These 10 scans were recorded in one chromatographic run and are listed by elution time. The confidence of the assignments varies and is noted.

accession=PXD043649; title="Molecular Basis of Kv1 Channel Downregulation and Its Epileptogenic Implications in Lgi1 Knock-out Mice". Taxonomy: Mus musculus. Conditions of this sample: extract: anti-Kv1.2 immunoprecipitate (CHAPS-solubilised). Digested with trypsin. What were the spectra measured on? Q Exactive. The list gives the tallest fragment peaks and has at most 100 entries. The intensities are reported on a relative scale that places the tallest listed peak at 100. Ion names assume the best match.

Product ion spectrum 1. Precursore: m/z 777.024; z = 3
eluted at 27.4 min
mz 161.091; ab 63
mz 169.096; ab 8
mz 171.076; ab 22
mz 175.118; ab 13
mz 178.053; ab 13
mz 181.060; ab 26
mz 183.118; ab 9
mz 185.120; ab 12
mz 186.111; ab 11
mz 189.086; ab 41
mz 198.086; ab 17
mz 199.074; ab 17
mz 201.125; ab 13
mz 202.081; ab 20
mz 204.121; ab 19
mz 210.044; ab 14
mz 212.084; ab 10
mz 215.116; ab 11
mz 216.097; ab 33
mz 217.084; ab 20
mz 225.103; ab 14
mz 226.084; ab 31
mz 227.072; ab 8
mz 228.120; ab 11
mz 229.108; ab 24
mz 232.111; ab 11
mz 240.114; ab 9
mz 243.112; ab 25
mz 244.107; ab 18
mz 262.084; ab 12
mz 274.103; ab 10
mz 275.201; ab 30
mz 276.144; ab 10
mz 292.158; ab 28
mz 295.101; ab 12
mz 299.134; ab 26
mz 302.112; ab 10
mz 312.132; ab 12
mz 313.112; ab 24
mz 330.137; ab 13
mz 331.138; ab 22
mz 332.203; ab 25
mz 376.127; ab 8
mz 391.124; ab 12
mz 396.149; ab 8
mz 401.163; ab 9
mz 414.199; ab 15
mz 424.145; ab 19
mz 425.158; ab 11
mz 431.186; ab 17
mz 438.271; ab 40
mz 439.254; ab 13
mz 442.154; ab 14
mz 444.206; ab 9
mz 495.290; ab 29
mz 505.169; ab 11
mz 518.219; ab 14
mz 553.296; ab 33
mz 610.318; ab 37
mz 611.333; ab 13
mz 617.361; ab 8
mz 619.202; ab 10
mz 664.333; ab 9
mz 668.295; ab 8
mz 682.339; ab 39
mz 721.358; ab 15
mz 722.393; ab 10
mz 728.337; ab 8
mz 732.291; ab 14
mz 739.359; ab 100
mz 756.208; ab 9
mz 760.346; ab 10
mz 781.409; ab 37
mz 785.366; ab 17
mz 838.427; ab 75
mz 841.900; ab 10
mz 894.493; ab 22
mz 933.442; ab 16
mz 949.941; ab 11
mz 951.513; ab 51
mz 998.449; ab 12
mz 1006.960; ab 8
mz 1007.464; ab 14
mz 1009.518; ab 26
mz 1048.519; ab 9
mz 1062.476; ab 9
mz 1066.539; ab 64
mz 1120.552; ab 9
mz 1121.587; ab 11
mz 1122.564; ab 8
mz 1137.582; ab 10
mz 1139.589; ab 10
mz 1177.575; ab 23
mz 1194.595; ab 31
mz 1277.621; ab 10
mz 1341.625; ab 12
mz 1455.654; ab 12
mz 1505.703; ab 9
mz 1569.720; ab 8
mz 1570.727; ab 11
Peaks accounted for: 438.271 y3; 553.296 y4; 682.339 y5; 781.409 y6; 894.493 y7; 1066.539 y8; 1194.595 y9; 1341.625 y10; 1455.654 y11; 728.337 y11 2+; 1569.720 y12; 785.366 y12 2+; 841.900 y13 2+; 949.941 y15 2+; 1006.960 y16 2+; 189.086 b2; 431.186 b4; 518.219 b5; 760.346 b7; 664.333 y5-H2O; 1048.519 y8-H2O; 1177.575 y9-NH3; 998.449 y16-NH3 2+; 1062.476 y17-NH3 2+; 171.076 b2-H2O; 299.134 b3-H2O; 161.091 a2; 312.132 int SQN-H2O; 330.137 int SQN; 376.127 int NNM(ox); 414.199 int QD(cam)L; 444.206 int NSEL; 1007.464 y16 2+ M+1; 1570.727 y12 M+1
Proposed peptide: TSQNSELNNM(ox)QD(cam)LVEDYKK (prob. 25%); or TSQNSELNNM(ox)QDLVE(cam)DYKK (prob. 25%); or TSQNSELNNM(ox)QDLVED(cam)YKK (prob. 20%)
Localization is not certain.

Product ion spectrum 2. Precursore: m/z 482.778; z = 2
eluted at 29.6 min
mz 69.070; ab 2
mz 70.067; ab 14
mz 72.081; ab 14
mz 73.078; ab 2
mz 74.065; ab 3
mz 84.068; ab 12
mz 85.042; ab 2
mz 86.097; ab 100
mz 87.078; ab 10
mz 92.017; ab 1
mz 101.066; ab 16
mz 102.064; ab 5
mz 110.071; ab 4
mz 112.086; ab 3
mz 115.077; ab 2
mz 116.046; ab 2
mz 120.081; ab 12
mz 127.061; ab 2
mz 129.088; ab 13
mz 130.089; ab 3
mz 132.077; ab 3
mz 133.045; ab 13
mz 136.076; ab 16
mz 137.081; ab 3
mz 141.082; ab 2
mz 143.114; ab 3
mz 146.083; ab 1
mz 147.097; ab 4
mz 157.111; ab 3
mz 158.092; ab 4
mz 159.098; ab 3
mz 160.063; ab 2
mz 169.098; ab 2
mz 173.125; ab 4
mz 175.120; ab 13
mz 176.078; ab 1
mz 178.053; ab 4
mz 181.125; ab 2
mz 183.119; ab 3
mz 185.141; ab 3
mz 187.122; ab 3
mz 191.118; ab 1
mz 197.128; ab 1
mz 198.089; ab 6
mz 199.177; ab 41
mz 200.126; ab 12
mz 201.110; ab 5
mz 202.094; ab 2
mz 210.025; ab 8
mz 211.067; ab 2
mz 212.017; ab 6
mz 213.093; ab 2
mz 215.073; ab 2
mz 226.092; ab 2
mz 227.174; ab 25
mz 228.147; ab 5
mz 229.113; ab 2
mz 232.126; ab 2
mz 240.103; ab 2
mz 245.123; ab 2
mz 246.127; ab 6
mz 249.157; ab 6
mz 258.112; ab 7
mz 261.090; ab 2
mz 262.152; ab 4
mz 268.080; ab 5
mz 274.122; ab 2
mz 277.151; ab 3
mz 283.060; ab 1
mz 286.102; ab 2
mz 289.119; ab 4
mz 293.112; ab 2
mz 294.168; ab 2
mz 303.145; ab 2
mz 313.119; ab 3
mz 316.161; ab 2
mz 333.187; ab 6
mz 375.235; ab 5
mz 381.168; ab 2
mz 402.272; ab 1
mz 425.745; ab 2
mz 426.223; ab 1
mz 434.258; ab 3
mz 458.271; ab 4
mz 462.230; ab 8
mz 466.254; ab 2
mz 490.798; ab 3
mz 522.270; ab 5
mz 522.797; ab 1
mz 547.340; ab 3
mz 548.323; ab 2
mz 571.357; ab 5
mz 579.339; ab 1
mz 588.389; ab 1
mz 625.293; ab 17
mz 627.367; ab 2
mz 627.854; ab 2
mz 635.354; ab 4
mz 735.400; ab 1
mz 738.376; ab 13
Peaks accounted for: 175.120 y1; 462.230 y4; 625.293 y5; 738.376 y6; 227.174 b2; 158.092 y1-NH3; 199.177 a2; 86.097 L/I immonium; 112.086 R-NH3 immonium; 136.076 Y immonium
Proposed peptide: LLIYTQ(deam)GR (prob. 85%); or LLIYQ(deam)TGR (prob. 5%)
Two adjacent residues could be the other way round.
Calculated monoisotopic mass: 963.5389 Da
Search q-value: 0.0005
Protein's organism: Mus musculus
Stretches of unproven order: T5-G7

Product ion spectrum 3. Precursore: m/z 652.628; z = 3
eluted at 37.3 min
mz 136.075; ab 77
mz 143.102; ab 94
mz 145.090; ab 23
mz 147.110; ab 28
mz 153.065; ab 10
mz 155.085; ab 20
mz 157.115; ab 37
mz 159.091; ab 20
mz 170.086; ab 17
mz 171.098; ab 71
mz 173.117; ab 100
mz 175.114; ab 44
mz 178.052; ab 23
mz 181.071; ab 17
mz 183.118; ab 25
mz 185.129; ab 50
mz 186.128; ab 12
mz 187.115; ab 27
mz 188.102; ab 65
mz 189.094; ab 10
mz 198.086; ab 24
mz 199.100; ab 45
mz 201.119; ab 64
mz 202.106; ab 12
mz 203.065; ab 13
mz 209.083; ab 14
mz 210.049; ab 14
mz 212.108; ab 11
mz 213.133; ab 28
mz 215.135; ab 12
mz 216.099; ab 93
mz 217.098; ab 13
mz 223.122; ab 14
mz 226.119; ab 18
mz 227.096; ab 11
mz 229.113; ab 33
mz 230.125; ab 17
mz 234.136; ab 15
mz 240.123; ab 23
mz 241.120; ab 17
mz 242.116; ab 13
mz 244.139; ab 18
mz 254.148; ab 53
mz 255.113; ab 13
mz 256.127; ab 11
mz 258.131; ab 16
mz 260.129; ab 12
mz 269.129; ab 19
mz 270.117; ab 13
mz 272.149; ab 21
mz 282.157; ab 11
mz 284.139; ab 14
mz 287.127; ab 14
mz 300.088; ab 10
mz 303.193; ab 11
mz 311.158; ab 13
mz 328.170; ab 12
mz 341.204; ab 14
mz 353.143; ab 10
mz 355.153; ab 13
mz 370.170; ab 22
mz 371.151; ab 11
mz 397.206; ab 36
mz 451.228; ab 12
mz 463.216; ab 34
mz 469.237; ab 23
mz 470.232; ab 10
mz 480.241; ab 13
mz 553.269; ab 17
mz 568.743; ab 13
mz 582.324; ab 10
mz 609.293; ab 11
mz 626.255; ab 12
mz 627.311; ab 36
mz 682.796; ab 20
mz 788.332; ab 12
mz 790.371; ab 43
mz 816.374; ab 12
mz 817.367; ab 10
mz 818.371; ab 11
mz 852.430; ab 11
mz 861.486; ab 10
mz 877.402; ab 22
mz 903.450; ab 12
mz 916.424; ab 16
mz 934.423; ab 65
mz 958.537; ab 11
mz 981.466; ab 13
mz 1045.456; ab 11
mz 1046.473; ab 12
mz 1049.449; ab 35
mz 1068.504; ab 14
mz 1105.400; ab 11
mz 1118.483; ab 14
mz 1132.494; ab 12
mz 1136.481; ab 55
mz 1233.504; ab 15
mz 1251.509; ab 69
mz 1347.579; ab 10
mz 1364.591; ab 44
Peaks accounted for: no assignments
Proposed peptide: unknown

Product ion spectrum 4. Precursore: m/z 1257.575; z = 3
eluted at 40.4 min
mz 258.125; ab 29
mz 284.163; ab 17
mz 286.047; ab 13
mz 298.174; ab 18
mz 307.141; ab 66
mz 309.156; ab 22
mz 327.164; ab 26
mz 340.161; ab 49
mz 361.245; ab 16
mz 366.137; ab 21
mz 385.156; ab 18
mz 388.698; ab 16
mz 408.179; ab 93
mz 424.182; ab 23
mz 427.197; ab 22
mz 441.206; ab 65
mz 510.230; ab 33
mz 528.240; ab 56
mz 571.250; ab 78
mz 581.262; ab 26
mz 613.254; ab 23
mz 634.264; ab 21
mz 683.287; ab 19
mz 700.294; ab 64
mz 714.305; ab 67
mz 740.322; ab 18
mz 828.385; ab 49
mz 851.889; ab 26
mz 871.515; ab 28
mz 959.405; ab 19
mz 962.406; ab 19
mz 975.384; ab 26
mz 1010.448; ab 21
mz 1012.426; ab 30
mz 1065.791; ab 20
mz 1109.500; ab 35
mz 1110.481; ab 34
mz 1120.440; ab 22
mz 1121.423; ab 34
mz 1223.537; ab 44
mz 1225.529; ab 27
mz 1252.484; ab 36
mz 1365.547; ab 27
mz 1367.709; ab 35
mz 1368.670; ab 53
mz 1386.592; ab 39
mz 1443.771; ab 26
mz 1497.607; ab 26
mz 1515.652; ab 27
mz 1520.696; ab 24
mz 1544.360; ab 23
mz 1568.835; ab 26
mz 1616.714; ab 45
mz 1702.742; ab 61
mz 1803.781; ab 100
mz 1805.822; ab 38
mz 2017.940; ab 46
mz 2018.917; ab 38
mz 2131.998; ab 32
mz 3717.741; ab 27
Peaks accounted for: 307.141 y2; 571.250 y4; 700.294 y5; 828.385 y6; 1109.500 y8; 1223.537 y9; 1386.592 y10; 1702.742 y13; 851.889 y13 2+; 1803.781 y14; 2017.940 y16; 327.164 b3; 441.206 b4; 528.240 b5; 714.305 b7; 975.384 b9; 1252.484 b11; 1520.696 y25-NH3 2+; 309.156 b3-H2O; 424.182 b4-NH3; 510.230 b5-H2O; 581.262 b6-H2O; 1120.440 b10-H2O; 1121.423 b10-NH3; 340.161 int PQN; 613.254 int PQNSAD
Proposed peptide: TPQNSADC(cam)TYNLSSTLTLTSTQYNSH(cam)KEYTC(cam)K (prob. 65%); or TPQNSADC(cam)TYNLSSTLTLTSTQYNSHK(cam)EYTC(cam)K (prob. 10%)
Localization is not certain.

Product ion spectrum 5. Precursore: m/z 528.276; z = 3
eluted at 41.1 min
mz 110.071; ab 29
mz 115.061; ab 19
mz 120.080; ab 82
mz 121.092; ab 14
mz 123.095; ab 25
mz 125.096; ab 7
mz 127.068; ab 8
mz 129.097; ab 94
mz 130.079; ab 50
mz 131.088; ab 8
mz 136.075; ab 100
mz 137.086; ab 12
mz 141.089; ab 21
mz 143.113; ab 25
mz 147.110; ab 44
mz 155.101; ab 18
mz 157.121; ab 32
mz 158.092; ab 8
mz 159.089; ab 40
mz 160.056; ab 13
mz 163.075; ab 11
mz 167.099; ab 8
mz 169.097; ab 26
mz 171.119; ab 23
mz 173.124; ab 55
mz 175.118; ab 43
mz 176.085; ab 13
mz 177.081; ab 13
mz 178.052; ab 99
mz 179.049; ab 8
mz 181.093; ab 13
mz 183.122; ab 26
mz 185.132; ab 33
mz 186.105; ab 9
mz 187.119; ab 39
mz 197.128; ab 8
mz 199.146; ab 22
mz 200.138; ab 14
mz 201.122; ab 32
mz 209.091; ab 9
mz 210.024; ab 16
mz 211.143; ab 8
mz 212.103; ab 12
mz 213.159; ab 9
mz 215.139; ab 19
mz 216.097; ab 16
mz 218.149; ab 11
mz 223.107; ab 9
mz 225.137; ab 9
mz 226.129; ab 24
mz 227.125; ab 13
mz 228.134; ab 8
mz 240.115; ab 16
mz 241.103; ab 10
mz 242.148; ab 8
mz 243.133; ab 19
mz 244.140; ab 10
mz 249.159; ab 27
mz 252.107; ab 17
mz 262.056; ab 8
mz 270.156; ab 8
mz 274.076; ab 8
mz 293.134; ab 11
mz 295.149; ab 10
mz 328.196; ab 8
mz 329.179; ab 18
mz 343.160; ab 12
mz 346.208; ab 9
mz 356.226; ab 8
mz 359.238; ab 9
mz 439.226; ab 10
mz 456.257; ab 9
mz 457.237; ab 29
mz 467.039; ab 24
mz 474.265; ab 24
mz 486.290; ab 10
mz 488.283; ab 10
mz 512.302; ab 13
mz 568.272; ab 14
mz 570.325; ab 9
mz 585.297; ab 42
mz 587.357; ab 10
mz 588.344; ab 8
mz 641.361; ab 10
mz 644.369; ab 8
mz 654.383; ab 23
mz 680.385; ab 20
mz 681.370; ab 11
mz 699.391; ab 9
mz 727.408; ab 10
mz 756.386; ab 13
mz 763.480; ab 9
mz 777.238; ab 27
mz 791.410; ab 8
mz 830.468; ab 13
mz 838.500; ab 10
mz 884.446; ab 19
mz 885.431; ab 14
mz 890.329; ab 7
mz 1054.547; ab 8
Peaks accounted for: no assignments
Proposed peptide: none found

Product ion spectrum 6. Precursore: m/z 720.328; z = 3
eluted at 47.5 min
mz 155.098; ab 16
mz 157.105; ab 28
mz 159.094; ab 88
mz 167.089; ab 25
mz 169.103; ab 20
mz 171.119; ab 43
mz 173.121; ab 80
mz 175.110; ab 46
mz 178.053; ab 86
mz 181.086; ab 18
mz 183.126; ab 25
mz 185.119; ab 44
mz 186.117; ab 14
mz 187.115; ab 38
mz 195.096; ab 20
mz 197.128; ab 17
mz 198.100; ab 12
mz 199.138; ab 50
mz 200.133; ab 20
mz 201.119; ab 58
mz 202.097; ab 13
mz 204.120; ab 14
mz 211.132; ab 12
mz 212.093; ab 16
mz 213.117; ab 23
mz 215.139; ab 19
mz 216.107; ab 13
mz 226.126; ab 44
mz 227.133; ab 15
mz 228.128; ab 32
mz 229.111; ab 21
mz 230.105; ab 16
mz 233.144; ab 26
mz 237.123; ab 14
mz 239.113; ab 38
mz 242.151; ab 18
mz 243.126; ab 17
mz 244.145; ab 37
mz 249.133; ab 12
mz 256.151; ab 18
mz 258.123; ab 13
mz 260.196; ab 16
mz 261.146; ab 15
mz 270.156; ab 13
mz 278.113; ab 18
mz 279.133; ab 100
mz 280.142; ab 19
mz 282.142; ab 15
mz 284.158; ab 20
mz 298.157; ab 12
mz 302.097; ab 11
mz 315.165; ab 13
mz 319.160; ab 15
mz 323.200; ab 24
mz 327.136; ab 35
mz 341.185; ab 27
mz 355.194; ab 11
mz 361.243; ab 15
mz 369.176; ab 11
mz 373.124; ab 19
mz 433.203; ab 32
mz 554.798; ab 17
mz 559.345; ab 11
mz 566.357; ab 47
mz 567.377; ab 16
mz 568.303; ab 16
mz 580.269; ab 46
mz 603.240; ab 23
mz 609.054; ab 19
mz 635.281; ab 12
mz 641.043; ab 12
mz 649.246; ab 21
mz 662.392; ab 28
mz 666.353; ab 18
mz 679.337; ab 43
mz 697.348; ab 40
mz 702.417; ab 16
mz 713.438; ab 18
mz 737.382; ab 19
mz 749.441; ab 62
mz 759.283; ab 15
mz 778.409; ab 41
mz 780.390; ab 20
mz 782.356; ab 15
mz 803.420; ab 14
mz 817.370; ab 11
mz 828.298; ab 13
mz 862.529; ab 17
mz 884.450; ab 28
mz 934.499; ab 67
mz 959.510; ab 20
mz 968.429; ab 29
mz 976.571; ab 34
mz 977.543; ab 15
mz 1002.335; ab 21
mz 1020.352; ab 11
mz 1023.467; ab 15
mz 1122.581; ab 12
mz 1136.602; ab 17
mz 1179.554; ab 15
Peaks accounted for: 260.196 y2; 361.243 y3; 749.441 y7; 862.529 y8; 976.571 y9; 759.283 b7; 1020.352 b9; 323.200 y6-NH3 2+; 1002.335 b9-H2O
Proposed peptide: TPQN(deam)SDDC(cam)TYNLSSTLTLK (prob. 60%); or TPQ(deam)NSDDC(cam)TYNLSSTLTLK (prob. 20%)
Localization is not certain.

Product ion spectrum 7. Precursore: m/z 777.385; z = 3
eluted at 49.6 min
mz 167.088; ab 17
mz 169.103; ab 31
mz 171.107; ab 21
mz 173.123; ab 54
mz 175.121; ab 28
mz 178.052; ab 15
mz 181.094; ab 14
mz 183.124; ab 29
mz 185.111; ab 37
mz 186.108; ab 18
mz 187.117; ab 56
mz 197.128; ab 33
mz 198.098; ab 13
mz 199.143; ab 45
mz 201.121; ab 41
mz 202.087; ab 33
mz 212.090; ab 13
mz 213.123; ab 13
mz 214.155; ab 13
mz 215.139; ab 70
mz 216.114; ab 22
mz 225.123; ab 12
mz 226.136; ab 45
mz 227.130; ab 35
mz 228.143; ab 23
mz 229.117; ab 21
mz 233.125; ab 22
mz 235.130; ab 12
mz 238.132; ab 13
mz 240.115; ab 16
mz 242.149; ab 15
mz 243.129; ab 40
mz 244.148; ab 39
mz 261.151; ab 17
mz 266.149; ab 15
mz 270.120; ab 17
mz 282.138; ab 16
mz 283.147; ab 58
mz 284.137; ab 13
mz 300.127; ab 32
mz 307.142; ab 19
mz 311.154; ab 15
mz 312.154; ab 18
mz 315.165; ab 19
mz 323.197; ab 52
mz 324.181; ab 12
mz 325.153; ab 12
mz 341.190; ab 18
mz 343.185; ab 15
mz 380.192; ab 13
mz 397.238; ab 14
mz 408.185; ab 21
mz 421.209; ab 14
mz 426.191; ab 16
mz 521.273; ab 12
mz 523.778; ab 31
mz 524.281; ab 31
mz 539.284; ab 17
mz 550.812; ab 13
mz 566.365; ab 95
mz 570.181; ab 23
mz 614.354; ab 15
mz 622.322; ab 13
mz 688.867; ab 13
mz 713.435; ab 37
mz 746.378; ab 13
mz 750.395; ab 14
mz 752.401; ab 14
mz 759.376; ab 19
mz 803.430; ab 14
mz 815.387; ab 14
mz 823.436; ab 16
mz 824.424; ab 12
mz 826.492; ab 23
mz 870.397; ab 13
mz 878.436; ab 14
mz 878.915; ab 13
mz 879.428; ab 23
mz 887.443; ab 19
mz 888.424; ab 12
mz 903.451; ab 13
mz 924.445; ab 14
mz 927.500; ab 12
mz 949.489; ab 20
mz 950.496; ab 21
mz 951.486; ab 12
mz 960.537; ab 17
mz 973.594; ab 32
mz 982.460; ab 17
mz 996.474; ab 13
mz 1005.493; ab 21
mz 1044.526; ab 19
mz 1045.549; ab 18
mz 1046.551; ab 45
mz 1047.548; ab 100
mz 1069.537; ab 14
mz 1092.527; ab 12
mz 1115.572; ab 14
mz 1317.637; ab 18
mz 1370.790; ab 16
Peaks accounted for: 1044.526 y9; 1115.572 y10; 1317.637 y12; 759.376 y14 2+; 887.443 y16 2+; 243.129 b2; 878.915 b16 2+; 1092.527 b20 2+; 878.436 y16-H2O 2+; 225.123 b2-H2O; 312.154 b3-H2O; 426.191 b4-H2O; 539.284 b5-H2O; 996.474 b9-NH3; 870.397 b16-NH3 2+; 215.139 a2
Proposed peptide: Q(deam)ISNLQQSISDAEQRGENALK (prob. 55%); or QISN(deam)LQQSISDAEQRGENALK (prob. 10%)
Localization is not certain.

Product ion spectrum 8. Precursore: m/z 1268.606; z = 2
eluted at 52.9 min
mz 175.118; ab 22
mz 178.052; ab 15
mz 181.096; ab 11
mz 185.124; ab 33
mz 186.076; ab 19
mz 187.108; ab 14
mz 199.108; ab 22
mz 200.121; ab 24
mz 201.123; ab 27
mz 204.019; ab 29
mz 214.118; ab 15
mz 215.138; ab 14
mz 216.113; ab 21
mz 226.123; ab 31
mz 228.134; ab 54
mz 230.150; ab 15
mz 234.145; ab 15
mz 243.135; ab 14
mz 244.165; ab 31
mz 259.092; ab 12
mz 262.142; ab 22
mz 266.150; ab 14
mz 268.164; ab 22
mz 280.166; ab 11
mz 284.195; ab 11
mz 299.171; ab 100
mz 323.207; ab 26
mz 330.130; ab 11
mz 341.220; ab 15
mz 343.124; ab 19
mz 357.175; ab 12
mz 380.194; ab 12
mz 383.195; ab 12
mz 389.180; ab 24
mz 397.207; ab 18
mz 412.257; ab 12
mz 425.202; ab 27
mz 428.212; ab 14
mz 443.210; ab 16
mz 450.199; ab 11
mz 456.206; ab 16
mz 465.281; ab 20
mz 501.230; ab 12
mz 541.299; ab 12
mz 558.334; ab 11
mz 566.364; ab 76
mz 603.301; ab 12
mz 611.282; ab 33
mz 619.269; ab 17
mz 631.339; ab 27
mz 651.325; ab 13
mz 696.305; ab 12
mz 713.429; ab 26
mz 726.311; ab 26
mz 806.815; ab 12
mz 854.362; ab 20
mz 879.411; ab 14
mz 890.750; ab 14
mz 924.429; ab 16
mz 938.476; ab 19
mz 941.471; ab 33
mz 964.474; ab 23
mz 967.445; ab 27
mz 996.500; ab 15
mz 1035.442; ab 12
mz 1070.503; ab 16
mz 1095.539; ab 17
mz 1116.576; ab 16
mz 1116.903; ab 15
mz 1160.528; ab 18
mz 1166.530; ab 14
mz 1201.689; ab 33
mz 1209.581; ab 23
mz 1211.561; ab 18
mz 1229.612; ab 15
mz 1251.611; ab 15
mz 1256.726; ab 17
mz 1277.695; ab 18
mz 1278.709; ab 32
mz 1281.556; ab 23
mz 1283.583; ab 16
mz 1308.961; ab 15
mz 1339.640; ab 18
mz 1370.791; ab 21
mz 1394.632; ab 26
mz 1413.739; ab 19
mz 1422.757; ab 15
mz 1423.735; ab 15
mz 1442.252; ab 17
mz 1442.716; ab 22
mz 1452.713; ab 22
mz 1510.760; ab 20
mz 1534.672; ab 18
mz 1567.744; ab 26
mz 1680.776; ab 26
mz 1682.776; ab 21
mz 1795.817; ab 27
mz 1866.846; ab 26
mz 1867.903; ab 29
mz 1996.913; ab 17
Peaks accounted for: 262.142 y2; 425.202 y3; 611.282 y4; 726.311 y5; 854.362 y6; 967.445 y7; 1095.539 y8; 1339.640 y10; 1452.713 y11; 1567.744 y12; 1795.817 y14; 1866.846 y15; 228.134 b2; 299.171 b3; 412.257 b4; 541.299 b5; 330.130 int EEA; 357.175 int IQD
Proposed peptide: VQALEEANNDLEN(deam)KIQDWYDK (prob. 65%); or VQALEEAN(deam)NDLENKIQDWYDK (prob. 15%)
Localization is not certain.
Protein's organism: Homo sapiens

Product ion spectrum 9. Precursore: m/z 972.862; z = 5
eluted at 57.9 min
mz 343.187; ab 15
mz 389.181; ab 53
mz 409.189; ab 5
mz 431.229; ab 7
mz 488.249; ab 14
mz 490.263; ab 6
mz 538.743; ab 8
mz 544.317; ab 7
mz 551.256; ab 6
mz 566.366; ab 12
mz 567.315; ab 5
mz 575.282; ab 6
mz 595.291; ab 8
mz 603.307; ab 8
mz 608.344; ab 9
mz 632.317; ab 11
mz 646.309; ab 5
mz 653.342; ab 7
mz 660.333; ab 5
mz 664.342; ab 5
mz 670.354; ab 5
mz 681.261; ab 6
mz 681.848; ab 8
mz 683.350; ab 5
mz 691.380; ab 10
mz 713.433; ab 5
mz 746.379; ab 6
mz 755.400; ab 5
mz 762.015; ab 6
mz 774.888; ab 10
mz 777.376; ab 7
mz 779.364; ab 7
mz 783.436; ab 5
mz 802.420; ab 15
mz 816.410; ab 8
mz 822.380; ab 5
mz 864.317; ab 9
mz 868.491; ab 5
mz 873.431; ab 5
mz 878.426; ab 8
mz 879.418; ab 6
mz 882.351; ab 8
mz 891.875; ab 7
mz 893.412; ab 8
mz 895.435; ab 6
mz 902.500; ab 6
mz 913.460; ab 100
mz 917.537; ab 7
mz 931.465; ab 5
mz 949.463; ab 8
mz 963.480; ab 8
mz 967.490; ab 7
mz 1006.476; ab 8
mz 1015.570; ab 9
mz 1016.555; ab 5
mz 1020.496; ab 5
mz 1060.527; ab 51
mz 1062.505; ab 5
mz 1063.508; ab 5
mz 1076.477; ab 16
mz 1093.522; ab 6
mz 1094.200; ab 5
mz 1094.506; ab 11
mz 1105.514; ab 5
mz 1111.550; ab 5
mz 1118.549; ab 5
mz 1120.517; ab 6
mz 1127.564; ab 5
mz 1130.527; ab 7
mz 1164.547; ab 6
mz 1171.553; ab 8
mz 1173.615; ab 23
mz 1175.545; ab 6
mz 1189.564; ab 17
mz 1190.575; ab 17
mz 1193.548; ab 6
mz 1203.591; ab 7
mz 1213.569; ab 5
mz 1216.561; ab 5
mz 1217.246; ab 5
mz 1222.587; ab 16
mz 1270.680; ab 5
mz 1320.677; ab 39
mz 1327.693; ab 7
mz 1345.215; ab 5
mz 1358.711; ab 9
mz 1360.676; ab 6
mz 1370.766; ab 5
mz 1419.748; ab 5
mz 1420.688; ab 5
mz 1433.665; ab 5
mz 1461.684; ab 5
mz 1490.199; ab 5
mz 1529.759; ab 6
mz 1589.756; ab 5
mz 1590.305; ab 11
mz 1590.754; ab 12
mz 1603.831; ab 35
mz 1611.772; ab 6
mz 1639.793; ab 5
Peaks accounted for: 873.431 y6; 1420.688 y22 2+; 1076.477 b9
Proposed peptide: LLNQEEGEYYNVPVADADNC(cam)SLLQKFEAC(cam)NYPLELYERVR + a calcium ion in place of two protons (+37.947 Da) (site open) (prob. 40%)

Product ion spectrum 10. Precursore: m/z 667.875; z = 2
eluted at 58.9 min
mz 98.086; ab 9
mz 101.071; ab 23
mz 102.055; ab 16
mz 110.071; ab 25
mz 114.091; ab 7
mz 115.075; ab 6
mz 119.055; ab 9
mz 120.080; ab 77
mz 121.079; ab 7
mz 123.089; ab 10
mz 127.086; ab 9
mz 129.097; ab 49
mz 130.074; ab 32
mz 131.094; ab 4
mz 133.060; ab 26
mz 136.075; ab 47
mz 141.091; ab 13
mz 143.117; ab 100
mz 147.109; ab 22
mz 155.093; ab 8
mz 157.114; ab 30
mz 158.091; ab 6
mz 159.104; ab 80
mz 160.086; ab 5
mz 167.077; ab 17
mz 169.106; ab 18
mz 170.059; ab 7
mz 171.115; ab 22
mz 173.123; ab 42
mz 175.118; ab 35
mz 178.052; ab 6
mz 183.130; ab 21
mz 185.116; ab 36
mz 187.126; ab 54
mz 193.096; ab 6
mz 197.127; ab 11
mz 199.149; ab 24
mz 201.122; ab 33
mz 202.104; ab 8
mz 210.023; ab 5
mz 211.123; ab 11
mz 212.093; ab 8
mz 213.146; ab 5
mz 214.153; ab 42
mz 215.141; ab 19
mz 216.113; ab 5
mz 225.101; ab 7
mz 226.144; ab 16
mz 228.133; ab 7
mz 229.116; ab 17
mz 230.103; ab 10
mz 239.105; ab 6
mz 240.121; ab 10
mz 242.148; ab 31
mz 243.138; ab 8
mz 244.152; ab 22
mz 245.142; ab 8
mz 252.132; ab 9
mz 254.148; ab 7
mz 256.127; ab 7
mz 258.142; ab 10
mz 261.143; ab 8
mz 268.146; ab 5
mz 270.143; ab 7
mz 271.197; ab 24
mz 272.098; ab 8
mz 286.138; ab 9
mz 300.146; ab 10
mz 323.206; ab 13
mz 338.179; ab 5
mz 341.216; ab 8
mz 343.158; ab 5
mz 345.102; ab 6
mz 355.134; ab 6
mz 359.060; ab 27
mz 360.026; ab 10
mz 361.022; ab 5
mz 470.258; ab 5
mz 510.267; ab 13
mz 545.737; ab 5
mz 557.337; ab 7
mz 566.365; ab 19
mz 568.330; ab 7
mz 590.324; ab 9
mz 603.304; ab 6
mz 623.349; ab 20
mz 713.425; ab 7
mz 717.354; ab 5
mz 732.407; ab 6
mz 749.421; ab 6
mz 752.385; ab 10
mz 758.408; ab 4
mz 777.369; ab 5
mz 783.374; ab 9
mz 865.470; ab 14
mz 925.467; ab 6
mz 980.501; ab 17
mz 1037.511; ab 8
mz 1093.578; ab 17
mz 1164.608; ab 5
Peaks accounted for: 175.118 y1; 338.179 y2; 510.267 y4; 623.349 y5; 752.385 y6; 865.470 y7; 980.501 y8; 1093.578 y9; 1164.608 y10; 171.115 b1; 242.148 b2; 470.258 b4; 158.091 y1-NH3; 143.117 a1; 214.153 a2; 102.055 E immonium; 136.075 Y immonium
Proposed peptide: (cam)-LALDIEIATYR (prob. 45%); or (cam)-LALDLEIATYR (prob. 45%)
I/L variants: identical fragment masses.